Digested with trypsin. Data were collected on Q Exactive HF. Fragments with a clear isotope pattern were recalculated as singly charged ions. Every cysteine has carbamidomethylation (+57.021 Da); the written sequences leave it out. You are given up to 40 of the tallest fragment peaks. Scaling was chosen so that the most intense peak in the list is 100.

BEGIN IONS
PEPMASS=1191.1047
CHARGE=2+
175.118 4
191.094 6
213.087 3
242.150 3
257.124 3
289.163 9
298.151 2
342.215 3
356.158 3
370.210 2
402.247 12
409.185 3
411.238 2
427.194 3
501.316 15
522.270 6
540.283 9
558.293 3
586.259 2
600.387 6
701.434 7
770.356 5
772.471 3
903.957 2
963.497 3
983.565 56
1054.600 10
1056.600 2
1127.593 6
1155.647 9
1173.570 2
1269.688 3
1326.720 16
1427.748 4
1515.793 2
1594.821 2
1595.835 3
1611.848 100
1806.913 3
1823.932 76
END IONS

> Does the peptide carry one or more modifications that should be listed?
None to report.

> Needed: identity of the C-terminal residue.
R, that is, arginine.

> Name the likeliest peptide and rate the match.
IAGAGSTPDPSTGNTAPNATVVINR (very high, 99%)

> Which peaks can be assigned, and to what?
- y1, 175.12
- PD internal, 213.09
- b3, 242.15
- AGAG internal, 257.12
- y2, 289.16
- a5, 342.22
- b5, 370.21
- y3, 402.25
- y4, 501.32
- b7-H2O, 540.28
- b7, 558.29
- y5, 600.39
- y6, 701.43
- b9, 770.36
- y7, 772.47
- y18-NH3^2, 903.96
- y9, 983.57
- y10, 1054.60
- y11, 1155.65
- y12, 1269.69
- y13, 1326.72
- y14, 1427.75
- y16-NH3, 1594.82
- y16-NH3 iso1, 1595.84
- y16, 1611.85
- y18-NH3, 1806.91
- y18, 1823.93

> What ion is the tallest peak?
The annotation at m/z 1611.848 is y16, which stands for the last 16 residues (PSTGNTAPNATVVINR), charge 1+.